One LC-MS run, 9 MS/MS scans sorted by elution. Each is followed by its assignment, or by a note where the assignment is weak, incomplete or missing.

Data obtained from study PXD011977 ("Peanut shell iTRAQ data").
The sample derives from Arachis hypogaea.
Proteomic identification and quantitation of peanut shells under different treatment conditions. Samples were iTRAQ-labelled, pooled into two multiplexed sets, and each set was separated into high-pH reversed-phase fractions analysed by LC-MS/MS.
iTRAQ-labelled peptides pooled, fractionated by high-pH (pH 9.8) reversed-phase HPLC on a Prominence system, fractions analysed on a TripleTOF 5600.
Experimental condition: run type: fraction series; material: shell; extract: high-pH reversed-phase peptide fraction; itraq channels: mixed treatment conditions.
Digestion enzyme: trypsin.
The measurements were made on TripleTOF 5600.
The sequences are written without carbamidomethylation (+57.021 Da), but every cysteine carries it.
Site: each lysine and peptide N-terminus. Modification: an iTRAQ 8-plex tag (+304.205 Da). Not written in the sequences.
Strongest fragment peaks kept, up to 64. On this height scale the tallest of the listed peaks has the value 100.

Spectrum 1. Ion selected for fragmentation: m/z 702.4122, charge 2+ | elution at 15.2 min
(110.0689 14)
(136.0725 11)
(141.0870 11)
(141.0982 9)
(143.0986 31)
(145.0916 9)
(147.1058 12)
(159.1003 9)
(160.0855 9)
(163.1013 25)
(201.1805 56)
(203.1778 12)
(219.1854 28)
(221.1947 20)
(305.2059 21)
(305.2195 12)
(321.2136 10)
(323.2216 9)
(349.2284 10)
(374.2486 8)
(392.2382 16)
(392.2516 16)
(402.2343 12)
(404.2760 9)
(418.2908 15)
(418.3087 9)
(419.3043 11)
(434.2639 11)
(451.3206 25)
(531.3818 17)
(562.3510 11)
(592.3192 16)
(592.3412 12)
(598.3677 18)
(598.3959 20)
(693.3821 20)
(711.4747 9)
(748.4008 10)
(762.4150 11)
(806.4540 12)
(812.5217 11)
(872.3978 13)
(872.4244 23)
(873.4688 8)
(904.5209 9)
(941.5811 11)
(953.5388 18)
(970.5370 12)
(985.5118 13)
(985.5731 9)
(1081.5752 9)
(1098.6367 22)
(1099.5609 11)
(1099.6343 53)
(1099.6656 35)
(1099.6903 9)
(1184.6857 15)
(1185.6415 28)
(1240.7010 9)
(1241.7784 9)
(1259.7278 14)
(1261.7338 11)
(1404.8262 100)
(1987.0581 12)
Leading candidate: SAETLFK 90%
Mass error: -13.0 ppm
Backbone bonds with an ion: 6 of 6
Marked peaks:
b1 392.2382
y1 451.3206
b3 592.3192
y2 598.3959
b4 693.3821
y3 711.4747
b5 806.4540
y4 812.5217
y5 941.5811
b6 953.5388

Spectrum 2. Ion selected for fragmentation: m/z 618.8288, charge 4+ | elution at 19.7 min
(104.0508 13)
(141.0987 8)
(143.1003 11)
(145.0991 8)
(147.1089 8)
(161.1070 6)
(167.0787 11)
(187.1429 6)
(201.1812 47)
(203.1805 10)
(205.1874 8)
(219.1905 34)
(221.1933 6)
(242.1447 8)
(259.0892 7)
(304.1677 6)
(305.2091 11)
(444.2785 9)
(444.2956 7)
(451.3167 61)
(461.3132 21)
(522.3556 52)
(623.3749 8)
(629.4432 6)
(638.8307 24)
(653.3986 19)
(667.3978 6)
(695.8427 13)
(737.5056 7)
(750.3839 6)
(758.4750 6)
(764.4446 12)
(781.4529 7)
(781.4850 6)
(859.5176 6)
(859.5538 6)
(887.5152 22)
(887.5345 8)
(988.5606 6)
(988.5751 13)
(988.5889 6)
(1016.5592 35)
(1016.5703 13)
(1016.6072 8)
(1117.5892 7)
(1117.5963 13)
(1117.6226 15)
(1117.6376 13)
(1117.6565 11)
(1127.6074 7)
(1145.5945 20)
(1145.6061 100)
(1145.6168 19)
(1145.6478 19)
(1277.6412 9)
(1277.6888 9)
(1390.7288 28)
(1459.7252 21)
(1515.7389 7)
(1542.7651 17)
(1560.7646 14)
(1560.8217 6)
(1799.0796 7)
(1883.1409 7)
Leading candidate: RPVTEEEMNSTLQMAK 99%
Mass error: -4.5 ppm
Backbone bonds with an ion: 11 of 15
From protein: B3 domain-containing protein (Ahy_B06g086045, A0A444YWI1)
Marked peaks:
Imm-M 104.0508
y1 451.3167
b1 461.3132
y2 522.3556
a3 629.4432
b8²⁺ 638.8307
y3 653.3986
b9²⁺ 695.8427
b4 758.4750
y4 781.4529
b5 887.5345
a6 988.5751
b6 1016.5703
b7-H2O 1127.6074
b7 1145.6061
b10-H2O 1459.7252
b11-H2O 1560.7646

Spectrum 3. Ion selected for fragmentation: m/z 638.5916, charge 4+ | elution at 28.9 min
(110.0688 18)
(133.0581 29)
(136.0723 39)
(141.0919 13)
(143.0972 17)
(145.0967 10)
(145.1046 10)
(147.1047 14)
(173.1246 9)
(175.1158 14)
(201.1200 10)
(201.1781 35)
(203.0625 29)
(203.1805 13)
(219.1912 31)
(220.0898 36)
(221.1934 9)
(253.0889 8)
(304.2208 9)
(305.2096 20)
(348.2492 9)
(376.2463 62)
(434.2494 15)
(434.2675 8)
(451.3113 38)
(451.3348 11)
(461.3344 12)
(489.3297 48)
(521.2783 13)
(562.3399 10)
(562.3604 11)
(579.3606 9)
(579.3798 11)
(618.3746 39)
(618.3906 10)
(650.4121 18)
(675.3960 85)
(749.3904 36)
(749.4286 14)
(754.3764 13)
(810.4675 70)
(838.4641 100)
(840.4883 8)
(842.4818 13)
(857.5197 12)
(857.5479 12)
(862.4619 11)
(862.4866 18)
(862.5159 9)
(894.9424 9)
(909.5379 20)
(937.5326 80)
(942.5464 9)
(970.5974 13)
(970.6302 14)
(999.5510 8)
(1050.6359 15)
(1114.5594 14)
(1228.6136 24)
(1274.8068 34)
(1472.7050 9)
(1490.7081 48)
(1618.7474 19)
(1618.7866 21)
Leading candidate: ESIDLHDNFDQIGLAQK 99%
Mass error: -6.5 ppm
Backbone bonds with an ion: 13 of 16
Marked peaks:
Imm-H 110.0688
whole tag 305.2096
b1 434.2494
y1 451.3113
b2 521.2783
y2-NH3 562.3604
y2 579.3798
y3 650.4121
b4 749.3904
b5 862.4866
b13²⁺ 894.9424
b6 999.5510
b7 1114.5594
b8 1228.6136
b10-H2O 1472.7050
b10 1490.7081
b11 1618.7474

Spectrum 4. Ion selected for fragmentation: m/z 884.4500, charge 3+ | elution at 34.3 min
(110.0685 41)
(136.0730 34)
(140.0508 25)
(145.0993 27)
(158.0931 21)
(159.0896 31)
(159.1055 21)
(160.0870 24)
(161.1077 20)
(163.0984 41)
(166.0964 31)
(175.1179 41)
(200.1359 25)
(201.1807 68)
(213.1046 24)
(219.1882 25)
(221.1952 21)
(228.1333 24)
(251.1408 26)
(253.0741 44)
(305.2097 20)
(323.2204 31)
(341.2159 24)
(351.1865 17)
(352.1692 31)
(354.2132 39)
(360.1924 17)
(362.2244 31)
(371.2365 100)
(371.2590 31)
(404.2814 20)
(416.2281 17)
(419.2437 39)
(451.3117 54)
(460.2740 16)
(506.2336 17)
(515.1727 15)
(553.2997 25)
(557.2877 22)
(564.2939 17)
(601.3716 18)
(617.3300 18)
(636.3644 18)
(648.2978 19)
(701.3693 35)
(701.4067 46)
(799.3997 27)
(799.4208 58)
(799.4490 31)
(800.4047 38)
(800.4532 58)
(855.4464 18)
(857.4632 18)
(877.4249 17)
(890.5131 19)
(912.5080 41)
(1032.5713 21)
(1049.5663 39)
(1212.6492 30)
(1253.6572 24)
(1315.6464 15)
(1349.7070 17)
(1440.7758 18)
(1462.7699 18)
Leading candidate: GPQNPVLENWYHLPVAYHGR 85%
Mass error: -16.2 ppm
Backbone bonds with an ion: 6 of 19
From protein: fumarylacetoacetase (Ahy_B04g069550, A0A444ZCX7)
Marked peaks:
Imm-H 110.0685
Imm-Y 136.0730
y1-NH3 158.0931
Imm-W 159.0896
y1 175.1179
y3-H2O 351.1865
y3-NH3 352.1692
internal PVLEN 553.2997
y7 799.4208
y8 912.5080
y9 1049.5663
y10 1212.6492
b9 1253.6572

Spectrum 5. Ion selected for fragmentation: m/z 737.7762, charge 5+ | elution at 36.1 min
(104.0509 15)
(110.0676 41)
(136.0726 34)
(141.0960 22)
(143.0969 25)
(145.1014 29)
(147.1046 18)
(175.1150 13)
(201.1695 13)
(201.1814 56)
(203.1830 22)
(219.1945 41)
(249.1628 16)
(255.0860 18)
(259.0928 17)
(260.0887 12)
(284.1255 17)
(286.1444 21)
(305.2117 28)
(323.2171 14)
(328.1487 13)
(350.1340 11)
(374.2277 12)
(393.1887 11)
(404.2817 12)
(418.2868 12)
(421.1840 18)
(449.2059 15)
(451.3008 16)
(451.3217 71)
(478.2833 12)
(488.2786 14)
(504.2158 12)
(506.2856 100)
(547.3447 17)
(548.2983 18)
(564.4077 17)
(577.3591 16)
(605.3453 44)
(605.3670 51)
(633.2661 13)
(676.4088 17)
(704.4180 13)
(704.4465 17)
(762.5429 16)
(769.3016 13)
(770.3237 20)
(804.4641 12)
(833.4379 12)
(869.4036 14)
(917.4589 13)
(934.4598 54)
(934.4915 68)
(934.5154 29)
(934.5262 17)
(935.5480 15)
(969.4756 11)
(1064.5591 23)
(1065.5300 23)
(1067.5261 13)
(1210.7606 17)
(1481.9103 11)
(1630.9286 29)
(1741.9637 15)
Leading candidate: SNVVDDMVNSNGILYEPGEHPDHVVVIK 90%
Mass error: -17.1 ppm
Backbone bonds with an ion: 10 of 27
Marked peaks:
Imm-M 104.0509
internal EPG 284.1255
internal PGEH 421.1840
y1 451.3217
a2 478.2833
b2-H2O 488.2786
b2 506.2856
y2 564.4077
a3 577.3591
b3 605.3453
internal PGEHPD 633.2661
b4 704.4180
y4 762.5429
b6-NH3 917.4589
b6 934.4915
b7 1065.5300
y8 1210.7606
y12 1630.9286
y13-H2O 1741.9637

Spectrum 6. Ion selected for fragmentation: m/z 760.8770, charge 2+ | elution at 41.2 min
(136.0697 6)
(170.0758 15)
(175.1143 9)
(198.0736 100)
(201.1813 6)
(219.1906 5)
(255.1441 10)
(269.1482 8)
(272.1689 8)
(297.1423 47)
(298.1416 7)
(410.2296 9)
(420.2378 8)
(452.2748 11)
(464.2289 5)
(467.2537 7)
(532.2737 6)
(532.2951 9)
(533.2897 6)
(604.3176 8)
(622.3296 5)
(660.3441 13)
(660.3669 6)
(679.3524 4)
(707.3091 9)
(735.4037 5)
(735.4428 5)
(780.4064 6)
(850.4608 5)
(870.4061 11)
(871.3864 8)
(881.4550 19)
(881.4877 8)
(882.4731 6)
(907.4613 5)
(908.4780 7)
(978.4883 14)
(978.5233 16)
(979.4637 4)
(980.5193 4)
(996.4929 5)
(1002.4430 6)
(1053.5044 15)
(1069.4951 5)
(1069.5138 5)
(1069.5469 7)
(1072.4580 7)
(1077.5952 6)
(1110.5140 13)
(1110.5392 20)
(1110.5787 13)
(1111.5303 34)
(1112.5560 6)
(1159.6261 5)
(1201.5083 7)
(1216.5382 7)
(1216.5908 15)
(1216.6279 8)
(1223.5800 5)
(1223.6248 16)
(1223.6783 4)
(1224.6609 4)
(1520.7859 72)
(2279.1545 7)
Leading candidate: FFFDLGSNNR 60%
Marked peaks:
b1 452.2748
y6 660.3441
y9 1069.5138
precursor 1520.7859

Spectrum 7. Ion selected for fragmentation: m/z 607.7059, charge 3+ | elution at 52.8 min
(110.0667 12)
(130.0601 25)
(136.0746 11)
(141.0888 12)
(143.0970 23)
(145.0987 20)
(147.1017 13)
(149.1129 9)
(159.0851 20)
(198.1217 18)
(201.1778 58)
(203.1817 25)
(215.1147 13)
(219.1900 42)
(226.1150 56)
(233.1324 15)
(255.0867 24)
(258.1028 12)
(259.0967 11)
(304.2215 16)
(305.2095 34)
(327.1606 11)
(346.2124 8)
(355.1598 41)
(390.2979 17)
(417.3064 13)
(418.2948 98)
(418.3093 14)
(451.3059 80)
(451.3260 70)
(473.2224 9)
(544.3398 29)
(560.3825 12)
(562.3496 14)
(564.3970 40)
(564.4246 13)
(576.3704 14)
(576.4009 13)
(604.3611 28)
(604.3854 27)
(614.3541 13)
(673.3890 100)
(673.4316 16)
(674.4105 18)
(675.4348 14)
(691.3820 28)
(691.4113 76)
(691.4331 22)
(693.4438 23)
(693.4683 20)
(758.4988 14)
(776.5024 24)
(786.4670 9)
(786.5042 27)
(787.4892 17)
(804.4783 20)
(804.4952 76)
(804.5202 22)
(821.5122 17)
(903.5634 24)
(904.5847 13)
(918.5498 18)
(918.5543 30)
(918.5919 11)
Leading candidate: LWSLVPQELK 99%
Mass error: -3.4 ppm
Backbone bonds with an ion: 9 of 9
Marked peaks:
internal PQE 355.1598
a1 390.2979
b1 418.2948
y1 451.3260
y2 564.3970
a2 576.3704
b2 604.3854
b3-H2O 673.3890
y3-H2O 675.4348
b3 691.4113
y3 693.4438
a4 776.5024
b4-H2O 786.4670
y4-NH3 804.4783
b4 804.4952
y4 821.5122
b5 903.5634
y5 918.5543

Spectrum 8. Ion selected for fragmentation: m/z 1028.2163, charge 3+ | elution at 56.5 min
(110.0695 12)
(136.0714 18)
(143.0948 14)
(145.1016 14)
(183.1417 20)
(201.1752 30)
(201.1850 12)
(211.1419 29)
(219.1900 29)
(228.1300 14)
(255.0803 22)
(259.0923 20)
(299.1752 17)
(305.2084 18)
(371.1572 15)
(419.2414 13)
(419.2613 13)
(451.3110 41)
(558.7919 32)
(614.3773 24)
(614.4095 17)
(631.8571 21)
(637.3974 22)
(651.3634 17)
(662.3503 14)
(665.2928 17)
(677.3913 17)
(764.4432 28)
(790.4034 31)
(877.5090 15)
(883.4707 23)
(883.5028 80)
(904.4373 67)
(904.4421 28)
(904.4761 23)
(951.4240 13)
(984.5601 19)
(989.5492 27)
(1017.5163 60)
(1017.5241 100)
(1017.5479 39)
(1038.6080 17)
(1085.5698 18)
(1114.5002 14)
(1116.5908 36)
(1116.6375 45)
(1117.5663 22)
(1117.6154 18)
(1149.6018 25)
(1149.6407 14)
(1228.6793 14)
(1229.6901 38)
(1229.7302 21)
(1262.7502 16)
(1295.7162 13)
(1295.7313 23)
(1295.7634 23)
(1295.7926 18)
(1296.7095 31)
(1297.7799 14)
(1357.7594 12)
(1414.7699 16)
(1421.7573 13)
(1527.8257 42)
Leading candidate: NENQNLVLANLFIPLTTPGDYK 99%
Mass error: -22.3 ppm
Backbone bonds with an ion: 14 of 21
Marked peaks:
y2-NH3²⁺ 299.1752
internal TPGD 371.1572
b1 419.2613
y1 451.3110
y2 614.3773
b3 662.3503
b4 790.4034
y5 883.4707
y13-NH3²⁺ 883.5028
b5 904.4421
b6 1017.5241
y7 1085.5698
b7 1116.5908
b8 1229.6901
y9 1295.7162
b10 1414.7699
b11 1527.8257

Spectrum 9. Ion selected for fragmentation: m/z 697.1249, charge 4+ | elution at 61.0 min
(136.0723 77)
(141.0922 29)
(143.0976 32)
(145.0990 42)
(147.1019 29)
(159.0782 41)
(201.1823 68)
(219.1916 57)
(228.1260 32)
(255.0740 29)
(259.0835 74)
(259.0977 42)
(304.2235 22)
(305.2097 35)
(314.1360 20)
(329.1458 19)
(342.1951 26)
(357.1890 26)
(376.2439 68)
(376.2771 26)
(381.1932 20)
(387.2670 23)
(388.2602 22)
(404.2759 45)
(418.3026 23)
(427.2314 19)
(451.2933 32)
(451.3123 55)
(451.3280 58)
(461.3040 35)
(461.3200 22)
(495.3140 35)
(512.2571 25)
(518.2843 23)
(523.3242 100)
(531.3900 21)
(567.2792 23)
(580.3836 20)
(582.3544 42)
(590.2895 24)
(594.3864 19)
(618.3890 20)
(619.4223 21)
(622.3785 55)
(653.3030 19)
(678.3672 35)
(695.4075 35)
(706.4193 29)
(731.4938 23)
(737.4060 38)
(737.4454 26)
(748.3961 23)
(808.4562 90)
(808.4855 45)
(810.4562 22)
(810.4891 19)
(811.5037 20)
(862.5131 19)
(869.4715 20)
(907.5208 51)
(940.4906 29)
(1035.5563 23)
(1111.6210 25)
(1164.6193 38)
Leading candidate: AFVNAVQEAVNQVGMLLDMK 90%
Mass error: -15.2 ppm
Backbone bonds with an ion: 8 of 19
Marked peaks:
whole tag 305.2097
b1 376.2439
y1 451.3123
a2 495.3140
b2 523.3242
y2 582.3544
a3 594.3864
b3 622.3785
y4 810.4562
y14²⁺ 940.4906
y7 1111.6210